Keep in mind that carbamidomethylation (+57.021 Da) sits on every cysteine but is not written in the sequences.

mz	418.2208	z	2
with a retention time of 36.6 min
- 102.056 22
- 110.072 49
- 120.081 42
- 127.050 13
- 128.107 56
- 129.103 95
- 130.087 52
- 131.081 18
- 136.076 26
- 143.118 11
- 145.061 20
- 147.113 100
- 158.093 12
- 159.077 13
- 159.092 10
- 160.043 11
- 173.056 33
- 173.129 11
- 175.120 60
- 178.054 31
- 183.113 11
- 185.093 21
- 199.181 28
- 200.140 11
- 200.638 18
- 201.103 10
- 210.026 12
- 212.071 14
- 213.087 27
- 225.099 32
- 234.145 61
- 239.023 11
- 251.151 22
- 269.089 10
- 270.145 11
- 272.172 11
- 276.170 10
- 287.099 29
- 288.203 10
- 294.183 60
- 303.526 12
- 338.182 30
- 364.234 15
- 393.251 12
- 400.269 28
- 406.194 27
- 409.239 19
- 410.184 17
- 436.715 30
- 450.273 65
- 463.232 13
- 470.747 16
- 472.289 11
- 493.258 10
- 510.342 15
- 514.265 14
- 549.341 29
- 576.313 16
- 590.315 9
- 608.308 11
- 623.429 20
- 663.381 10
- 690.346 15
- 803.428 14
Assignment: DGNVGVFK
Assignment confidence: secure, 99%
Modified residues: none
Chemical formula: C37H58N10O12
Calculated mass: 834.4236 Da
Mass error: +4.2 ppm
Intensity explained: 36%
Bonds covered: 6 of 7
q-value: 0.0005
Neutral mass: 834.427 Da
Residues the ladder does not order: D1-G2
Ion assignments: 147.113 is y1, 129.103 is y1-H2O, 450.273 is y4, 294.183 is y2, 130.087 is y1-NH3, 120.081 is immonium F, 173.056 is b2, 287.099 is b3, 549.341 is y5, 145.061 is a2, 393.251 is y3, 663.381 is y6, 269.089 is b3-H2O, 276.170 is y2-H2O

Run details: The sample is from Cohnella sp. Sample conditions: strain: 56 VKM B-36720; genome: JAZDQE000000000; material: culture supernatant (secretome); extract: in-gel tryptic digest. Proteins were subjected to digestion with trypsin. Instrument = Q Exactive HF; fragmentation = HCD.